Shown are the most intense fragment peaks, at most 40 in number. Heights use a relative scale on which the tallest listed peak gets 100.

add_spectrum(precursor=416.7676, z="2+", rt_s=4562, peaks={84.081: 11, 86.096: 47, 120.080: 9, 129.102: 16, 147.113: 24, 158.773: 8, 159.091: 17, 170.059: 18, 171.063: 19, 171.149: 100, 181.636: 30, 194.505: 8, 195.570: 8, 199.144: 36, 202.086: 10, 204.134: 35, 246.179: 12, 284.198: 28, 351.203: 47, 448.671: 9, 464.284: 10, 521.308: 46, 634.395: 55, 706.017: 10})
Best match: VVIGLFGK
Chance of being right: 99%
Other contenders: -
PTMs: none | Calculated monoisotopic mass: 831.5218 Da | Matched intensity: 76% | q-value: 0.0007 | Measured neutral mass: 831.521 Da | Order taken from the database: none
Annotated peaks: 147.113 (y(1)), 204.134 (y(2)), 351.203 (y(3)), 464.284 (y(4)), 521.308 (y(5)), 634.395 (y(6)), 199.144 (b(2)), 129.102 (y(1)-H2O), 171.149 (a(2)), 284.198 (IGL internal), 84.081 (imm(K-NH3)), 86.096 (imm(L/I)), 120.080 (imm(F))

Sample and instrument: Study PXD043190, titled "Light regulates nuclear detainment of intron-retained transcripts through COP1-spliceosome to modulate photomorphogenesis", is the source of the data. The sample was taken from Arabidopsis thaliana. The sample: genotype: DCS3 overexpression (HA tag); treatment: immunoprecipitation bait DCS3 (HA tag). Enzyme: trypsin. Which instrument and fragmentation? Orbitrap Fusion and HCD.